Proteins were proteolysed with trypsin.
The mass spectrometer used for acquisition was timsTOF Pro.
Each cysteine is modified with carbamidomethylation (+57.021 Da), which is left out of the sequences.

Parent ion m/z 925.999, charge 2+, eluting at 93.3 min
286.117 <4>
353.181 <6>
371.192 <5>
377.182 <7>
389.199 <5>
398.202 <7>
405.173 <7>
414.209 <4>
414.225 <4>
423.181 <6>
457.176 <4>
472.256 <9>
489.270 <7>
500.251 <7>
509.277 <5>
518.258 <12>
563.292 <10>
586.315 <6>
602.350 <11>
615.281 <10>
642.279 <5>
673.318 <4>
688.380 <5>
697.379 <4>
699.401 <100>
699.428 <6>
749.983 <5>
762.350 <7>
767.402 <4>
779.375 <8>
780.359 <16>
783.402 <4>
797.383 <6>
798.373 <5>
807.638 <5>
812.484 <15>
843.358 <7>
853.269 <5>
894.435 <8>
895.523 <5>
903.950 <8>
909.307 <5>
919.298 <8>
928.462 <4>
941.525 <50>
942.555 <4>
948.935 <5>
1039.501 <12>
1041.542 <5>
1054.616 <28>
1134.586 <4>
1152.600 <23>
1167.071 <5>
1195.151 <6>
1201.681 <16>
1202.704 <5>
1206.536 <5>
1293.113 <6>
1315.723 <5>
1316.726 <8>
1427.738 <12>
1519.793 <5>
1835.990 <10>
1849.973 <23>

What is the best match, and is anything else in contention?
1. FSSTLNFIEIPIIDNK: 0.99

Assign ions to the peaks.
699.401,y6
941.525,y8
1054.616,y9
1152.600,b10
780.359,b7-NH3
1201.681,y10
812.484,y7
518.258,b5-H2O
1039.501,b9
602.350,y5
779.375,b7-H2O
1316.726,y11 isotope
405.173,b4-H2O
489.270,y4
797.383,b7
423.181,b4
1315.723,y11
389.199,internal SSTL
1134.586,b10-H2O

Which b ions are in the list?
b4, b7, b9 and b10.